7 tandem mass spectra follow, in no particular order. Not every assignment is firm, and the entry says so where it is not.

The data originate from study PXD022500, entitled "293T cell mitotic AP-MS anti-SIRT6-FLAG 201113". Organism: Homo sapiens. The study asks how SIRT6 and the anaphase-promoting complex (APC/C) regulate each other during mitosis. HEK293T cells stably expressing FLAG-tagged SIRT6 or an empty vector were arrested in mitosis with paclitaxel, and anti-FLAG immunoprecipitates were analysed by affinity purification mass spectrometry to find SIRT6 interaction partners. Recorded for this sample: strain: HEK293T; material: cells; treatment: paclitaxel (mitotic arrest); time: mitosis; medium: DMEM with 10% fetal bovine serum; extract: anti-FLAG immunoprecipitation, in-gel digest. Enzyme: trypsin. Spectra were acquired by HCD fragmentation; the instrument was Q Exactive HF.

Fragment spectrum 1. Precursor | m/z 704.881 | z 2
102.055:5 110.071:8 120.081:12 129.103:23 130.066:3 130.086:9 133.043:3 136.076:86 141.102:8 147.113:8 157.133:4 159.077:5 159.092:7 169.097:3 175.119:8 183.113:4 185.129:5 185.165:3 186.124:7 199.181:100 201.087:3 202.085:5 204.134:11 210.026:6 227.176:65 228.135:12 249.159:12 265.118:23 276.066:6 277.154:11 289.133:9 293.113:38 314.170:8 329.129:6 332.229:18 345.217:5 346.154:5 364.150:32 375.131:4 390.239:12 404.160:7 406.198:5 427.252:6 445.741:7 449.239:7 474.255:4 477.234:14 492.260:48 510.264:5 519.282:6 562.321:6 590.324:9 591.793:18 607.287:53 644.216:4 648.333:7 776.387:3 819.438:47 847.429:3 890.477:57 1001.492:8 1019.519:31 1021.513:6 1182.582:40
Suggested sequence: LLYEALVDC(cam)K(cam)K, probability 0.75; else something unlisted, probability 0.25
Fragment annotation: 102.06 (imm. E); 129.10 (y1-H2O); 130.09 (y1-NH3); 133.04 (imm. C(cam)); 136.08 (imm. Y); 147.11 (y1); 157.13 (AL-CO internal); 185.13 (AL internal); 199.18 (a2); 201.09 (EA internal); 227.18 (b2); 249.16 (LY-CO internal); 265.12 (YE-CO internal); 276.07 (DC(cam) internal); 277.15 (LY internal); 293.11 (YE internal); 314.17 (EAL internal); 332.23 (y2); 346.15 (C(cam)K(cam) internal); 364.15 (YEA internal); 375.13 (VDC(cam) internal); 390.24 (b3); 406.20 (LYE internal); 445.74 (y7++); 477.23 (LYEA internal); 492.26 (y3); 510.26 (y8++); 519.28 (b4); 562.32 (a5); 590.32 (b5); 591.79 (y9++); 607.29 (y4); 648.33 (y10++); 819.44 (y6); 890.48 (y7); 1019.52 (y8); 1182.58 (y9)

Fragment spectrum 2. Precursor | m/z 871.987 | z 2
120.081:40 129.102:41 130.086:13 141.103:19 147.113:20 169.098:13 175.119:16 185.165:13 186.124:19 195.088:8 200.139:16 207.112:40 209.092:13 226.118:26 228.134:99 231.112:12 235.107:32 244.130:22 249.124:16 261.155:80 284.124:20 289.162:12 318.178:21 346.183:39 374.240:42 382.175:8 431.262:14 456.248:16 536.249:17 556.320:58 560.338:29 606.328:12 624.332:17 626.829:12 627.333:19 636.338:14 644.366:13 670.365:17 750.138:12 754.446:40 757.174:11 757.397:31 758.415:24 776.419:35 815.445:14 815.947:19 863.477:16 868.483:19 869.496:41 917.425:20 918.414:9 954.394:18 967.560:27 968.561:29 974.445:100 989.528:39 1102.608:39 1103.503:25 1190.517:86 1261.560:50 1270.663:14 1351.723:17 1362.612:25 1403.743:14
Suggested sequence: INLDK(cam)LNVTDSVINK, probability 0.90
Share of listed intensity explained: 45%
Backbone bonds with an ion: 12 of 14
Fragment annotation: 129.10 (y1-H2O); 130.09 (y1-NH3); 147.11 (y1); 200.14 (a2); 228.13 (b2); 244.13 (y2-NH3); 261.16 (y2); 374.24 (y3); 456.25 (b4); 560.34 (y5); 624.33 (b5-NH3); 626.83 (b11-H2O++); 627.33 (b11-H2O++ isotope); 644.37 (y11++); 754.45 (b6); 758.42 (y13++); 776.42 (y7); 815.45 (y14++); 815.95 (y14++ isotope); 863.48 (p-NH3++); 868.48 (b7); 967.56 (b8); 968.56 (b8 isotope); 989.53 (y9); 1102.61 (y10); 1270.66 (b11); 1351.72 (b12-H2O)

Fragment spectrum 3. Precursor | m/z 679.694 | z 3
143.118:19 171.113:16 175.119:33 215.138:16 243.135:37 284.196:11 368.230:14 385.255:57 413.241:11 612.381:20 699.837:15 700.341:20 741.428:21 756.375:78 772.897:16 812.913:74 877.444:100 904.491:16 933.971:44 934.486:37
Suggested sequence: GLIEIISNAAEYENIPIR with a sodium ion in place of a proton (+21.982 Da); the site is not settled, probability 0.90
Fragment annotation: 143.12 (a2); 171.11 (b2); 175.12 (y1); 215.14 (IE-CO internal); 243.14 (IE internal); 284.20 (b3); 368.23 (y3-NH3); 385.26 (y3); 413.24 (b4); 612.38 (y5); 699.84 (y12++); 700.34 (y12++ isotope); 741.43 (y6); 756.38 (y13++); 812.91 (y14++); 877.44 (y15++); 904.49 (y7); 933.97 (y16++)

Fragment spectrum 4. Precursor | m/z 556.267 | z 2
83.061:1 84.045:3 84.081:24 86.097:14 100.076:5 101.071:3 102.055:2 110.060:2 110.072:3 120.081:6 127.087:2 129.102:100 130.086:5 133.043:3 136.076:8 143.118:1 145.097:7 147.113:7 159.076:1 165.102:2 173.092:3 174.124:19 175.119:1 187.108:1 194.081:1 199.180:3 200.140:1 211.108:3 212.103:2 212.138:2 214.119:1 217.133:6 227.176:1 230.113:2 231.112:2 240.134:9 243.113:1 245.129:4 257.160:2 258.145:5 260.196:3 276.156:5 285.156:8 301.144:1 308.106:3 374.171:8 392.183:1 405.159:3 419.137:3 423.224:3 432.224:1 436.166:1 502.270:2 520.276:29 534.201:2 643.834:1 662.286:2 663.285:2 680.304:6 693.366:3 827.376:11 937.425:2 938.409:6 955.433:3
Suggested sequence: (cam)-VQFC(cam)PFEK, probability 0.90
Share of listed intensity explained: 70%
Backbone bonds with an ion: 7 of 7
Fragment annotation: 84.05 (imm. E-H2O); 84.08 (imm. K-NH3); 101.07 (imm. Q); 102.06 (imm. E); 120.08 (imm. F); 129.10 (a1); 130.09 (y1-NH3); 133.04 (imm. C(cam)); 147.11 (y1); 217.13 (PF-CO internal); 245.13 (PF internal); 257.16 (a2); 258.15 (y2-H2O); 276.16 (y2); 285.16 (b2); 308.11 (FC(cam) internal); 374.17 (PFE internal); 405.16 (FC(cam)P internal); 423.22 (y3); 432.22 (b3); 436.17 (QFC(cam) internal); 502.27 (y4-H2O); 520.28 (y4); 534.20 (C(cam)PFE internal); 663.29 (y5-NH3); 680.30 (y5); 827.38 (y6); 937.43 (y7-H2O); 938.41 (y7-NH3); 955.43 (y7)

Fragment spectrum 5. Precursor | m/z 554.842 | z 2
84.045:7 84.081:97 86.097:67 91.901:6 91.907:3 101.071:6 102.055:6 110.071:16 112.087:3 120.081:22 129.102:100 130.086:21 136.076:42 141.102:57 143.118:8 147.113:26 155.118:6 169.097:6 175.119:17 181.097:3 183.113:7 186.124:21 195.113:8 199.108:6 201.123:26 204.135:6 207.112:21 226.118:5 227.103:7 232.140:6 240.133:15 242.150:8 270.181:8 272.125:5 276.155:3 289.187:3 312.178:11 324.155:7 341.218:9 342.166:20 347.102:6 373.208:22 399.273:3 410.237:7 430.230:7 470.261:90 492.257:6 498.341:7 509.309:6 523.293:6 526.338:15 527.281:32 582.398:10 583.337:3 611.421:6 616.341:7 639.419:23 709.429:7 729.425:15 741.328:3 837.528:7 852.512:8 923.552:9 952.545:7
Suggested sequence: K(cam)AGLVIPPEK, probability 0.65; else (cam)-KAGLVIPPEK, probability 0.25
The doubt is over which residue is modified.
Fragment annotation under the best match: 84.05 (imm. E-H2O); 84.08 (imm. K-NH3); 86.10 (imm. L/I); 102.06 (imm. E); 129.10 (y1-H2O); 130.09 (y1-NH3); 147.11 (y1); 240.13 (b2-NH3); 242.15 (AGL internal); 270.18 (GLV internal); 276.16 (y2); 324.16 (PPE internal); 341.22 (AGLV internal); 373.21 (y3); 410.24 (b4-NH3); 470.26 (y4); 498.34 (a5); 509.31 (b5-NH3); 526.34 (b5); 611.42 (a6); 639.42 (b6); 852.51 (y8); 923.55 (y9)

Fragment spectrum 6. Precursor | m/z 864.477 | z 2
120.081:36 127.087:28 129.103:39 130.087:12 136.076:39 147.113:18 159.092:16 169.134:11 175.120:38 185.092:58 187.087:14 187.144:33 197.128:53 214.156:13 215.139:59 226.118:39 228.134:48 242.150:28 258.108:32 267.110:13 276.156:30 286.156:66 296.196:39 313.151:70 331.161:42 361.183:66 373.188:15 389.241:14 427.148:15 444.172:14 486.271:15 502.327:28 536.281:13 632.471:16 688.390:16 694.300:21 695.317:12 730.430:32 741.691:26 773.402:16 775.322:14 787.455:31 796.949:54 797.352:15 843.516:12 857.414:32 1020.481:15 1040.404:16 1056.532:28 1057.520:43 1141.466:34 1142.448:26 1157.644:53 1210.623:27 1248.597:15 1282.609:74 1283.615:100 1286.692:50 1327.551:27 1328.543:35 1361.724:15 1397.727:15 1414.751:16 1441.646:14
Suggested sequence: LTVQEEQIVE(cam)LIEK, probability 0.60; else LTVQEE(cam)QIVELIEK, probability 0.15; else something unlisted, probability 0.25
The doubt is over which residue is modified.
Fragment annotation under the best match: 129.10 (y1-H2O); 130.09 (y1-NH3); 147.11 (y1); 187.14 (a2); 197.13 (b2-H2O); 215.14 (b2); 276.16 (y2); 296.20 (b3-H2O); 389.24 (y3); 502.33 (y4); 688.39 (y5); 787.46 (y6); 1157.64 (y9); 1286.69 (y10); 1397.73 (y11-NH3); 1414.75 (y11)

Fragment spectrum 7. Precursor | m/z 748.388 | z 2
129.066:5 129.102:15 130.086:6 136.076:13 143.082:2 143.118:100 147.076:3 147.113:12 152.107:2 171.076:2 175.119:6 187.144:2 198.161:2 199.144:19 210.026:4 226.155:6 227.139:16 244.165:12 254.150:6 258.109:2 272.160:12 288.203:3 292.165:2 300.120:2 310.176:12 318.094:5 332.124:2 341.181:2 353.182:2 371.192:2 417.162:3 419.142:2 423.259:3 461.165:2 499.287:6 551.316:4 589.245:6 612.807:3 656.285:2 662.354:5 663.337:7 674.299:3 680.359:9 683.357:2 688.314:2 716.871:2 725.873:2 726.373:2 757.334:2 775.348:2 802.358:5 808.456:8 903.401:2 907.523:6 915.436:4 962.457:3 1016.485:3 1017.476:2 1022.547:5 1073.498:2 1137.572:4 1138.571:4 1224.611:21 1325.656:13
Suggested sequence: (cam)-LTSDDVKEQIYK, probability 0.85; else something unlisted, probability 0.15
Share of listed intensity explained: 74%
Backbone bonds with an ion: 11 of 11
Fragment annotation: 129.10 (y1-H2O); 130.09 (y1-NH3); 136.08 (imm. Y); 143.12 (a1); 147.11 (y1); 244.17 (a2); 254.15 (b2-H2O); 258.11 (EQ internal); 272.16 (b2); 292.17 (y2-H2O); 310.18 (y2); 318.09 (SDD internal); 341.18 (b3-H2O); 353.18 (EQI-H2O internal); 371.19 (EQI internal); 417.16 (SDDV internal); 419.14 (TSDD internal); 423.26 (y3); 499.29 (KEQI internal); 551.32 (y4); 589.25 (b5); 612.81 (y10++); 662.35 (y5-H2O); 663.34 (y11++); 680.36 (y5); 688.31 (b6); 808.46 (y6); 907.52 (y7); 1022.55 (y8); 1073.50 (b9); 1137.57 (y9); 1138.57 (y9 isotope); 1224.61 (y10); 1325.66 (y11)